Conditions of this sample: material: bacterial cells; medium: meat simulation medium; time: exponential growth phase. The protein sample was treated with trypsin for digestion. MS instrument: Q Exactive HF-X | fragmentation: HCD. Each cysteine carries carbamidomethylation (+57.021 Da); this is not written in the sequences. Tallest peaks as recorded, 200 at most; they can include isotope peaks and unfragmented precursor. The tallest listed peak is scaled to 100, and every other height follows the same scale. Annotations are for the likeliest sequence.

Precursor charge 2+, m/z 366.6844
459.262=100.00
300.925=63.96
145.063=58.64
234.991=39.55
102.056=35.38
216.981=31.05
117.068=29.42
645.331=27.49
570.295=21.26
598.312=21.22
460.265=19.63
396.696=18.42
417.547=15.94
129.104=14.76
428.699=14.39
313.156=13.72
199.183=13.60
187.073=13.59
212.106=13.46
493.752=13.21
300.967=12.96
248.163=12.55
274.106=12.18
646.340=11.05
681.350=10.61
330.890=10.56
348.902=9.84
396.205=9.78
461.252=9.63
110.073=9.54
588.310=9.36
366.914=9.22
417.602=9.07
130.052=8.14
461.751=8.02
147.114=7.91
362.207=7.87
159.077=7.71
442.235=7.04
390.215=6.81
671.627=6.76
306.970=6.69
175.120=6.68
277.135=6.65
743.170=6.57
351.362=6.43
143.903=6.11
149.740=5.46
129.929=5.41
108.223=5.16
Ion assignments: [(147.114, "y1 +K"), (248.163, "y2 +T"), (362.207, "y3 +N"), (459.262, "y4 +P"), (588.310, "y5 +E"), (645.331, "y6 +G"), (145.063, "b2 +SG"), (274.106, "b3 +E"), (129.104, "y1-H2O"), (442.235, "y4-NH3"), (570.295, "y5-H2O"), (117.068, "a2"), (313.156, "int. PNT"), (102.056, "imm E"), (460.265, "y4 13C"), (646.340, "y6 13C")]
Candidate: SGEPNTK [99%]
Modifications: none | Chemical formula: C29H49N9O13 | Calculated monoisotopic mass: 731.3450 Da | Mass error: +12.6 ppm | Matched intensity: 47% | Backbone bonds with an ion: 6 of 6 | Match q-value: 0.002 | Measured neutral mass: 731.354 Da